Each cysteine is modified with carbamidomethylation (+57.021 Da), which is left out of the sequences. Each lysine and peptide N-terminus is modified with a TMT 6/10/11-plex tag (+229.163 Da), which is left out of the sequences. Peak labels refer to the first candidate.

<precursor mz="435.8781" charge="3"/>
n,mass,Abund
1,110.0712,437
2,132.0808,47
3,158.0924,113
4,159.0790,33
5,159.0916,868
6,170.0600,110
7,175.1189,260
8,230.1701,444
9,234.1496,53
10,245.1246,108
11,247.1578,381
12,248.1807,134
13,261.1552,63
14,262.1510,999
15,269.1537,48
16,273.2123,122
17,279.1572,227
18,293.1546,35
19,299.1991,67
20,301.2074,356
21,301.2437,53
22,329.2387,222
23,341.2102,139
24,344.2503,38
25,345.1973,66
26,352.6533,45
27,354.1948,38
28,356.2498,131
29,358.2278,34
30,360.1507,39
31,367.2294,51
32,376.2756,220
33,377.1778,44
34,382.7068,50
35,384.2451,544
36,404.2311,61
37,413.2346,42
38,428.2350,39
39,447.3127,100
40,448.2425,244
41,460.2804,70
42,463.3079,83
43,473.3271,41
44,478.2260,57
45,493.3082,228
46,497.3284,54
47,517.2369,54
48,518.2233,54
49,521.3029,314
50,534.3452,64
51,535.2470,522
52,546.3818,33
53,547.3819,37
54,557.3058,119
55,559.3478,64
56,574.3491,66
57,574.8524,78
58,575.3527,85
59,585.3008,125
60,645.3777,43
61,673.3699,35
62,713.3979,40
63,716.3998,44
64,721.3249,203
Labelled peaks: 175.1189 is y1 | 262.1510 is y2 | 377.1778 is y3 | 478.2260 is y4 | 535.2470 is y5 | 721.3249 is y6 | 301.2074 is b1 | 448.2425 is b2 | 585.3008 is b3 | 293.1546 is b3 2+ | 158.0924 is y1-NH3 | 245.1246 is y2-NH3 | 360.1507 is y3-NH3 | 517.2369 is y5-H2O | 518.2233 is y5-NH3 | 352.6533 is y6-NH3 2+ | 384.2451 is b2-CH4SO | 521.3029 is b3-CH4SO | 273.2123 is a1 | 557.3058 is a3 | 110.0712 is imm. H | 159.0916 is imm. W | 230.1701 is whole tag
Proposed peptide: AM[+15.9949]HWGTDSR (0.99)
PTMs: oxidation on M2; Chemical formula: C52[13C]4H85N16[15N]O17S; Calculated mass: 1304.6135 Da; Mass error: -0.8 ppm; Share of listed intensity explained: 63%; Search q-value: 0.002; Measured neutral mass: 1304.612 Da; Specificity: one end was not made by the enzyme; Order not fixed by the main ion series: none

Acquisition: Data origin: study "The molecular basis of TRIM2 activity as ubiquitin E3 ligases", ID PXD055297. The study's record names Homo sapiens and Mus musculus. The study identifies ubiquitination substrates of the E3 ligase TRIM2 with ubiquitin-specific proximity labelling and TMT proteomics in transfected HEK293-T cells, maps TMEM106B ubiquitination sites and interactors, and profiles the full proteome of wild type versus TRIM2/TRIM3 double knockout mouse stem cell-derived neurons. The sample: method: TMT isobaric labelling, high pH reversed-phase fractionation, nanoLC-MS/MS DDA; fraction: fraction 11. The protein sample was treated with trypsin for digestion. Fragmentation was done with HCD.